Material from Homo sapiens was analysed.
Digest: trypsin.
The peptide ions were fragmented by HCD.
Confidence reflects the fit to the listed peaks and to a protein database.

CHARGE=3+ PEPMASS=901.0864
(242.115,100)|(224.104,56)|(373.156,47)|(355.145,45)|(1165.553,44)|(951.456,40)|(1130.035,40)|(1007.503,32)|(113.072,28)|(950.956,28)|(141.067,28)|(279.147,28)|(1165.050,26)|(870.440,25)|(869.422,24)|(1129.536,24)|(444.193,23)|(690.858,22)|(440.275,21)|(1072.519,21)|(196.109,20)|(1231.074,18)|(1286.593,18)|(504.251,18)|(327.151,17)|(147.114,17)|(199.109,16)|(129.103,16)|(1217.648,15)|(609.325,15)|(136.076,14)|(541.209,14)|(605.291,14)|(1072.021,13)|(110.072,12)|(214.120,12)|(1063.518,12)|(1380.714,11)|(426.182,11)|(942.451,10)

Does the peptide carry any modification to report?
Yes. Modification(s): carbamylation on the N-terminus.

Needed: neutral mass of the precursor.
The expression (m/z − 1.00728) × 3 evaluates to 2700.237 Da.

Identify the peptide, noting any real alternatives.
[Carbamyl]-PTMADELYNQDYPIHSVEDRHK
Confidence: 99%
Other candidates: none

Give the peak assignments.
  110.072 imm H
  113.072 a1
  129.103 y1-H2O
  136.076 imm Y
  141.067 b1
  147.114 y1
  214.120 a2
  224.104 b2-H2O
  242.115 b2
  355.145 b3-H2O
  373.156 b3
  426.182 b4-H2O
  440.275 y3
  444.193 b4
  541.209 b5-H2O
  609.325 y10²⁺
  690.858 y11²⁺
  869.422 y14²⁺
  870.440 y7
  942.451 y15-NH3²⁺
  950.956 y15²⁺
  951.456 y15²⁺ 13C
  1007.503 y8
  1072.021 y17²⁺
  1072.519 y17²⁺ 13C
  1129.536 y18²⁺
  1130.035 y18²⁺ 13C
  1165.050 y19²⁺
  1165.553 y19²⁺ 13C
  1217.648 y10
  1380.714 y11

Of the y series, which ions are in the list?
y1, y3, y7, y8, y10, y11, y14, y15, y17, y18 and y19.

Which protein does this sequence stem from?
Glycine amidinotransferase, mitochondrial (GATM, P50440), residues 216 to 237.

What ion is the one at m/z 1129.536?
Peak at m/z 1129.536, assigned y18²⁺: the last 18 residues (DELYNQDYPIHSVEDRHK), charge 2+.

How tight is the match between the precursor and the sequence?
By calculation the m/z is 901.0819, which means an error of +5.0 ppm.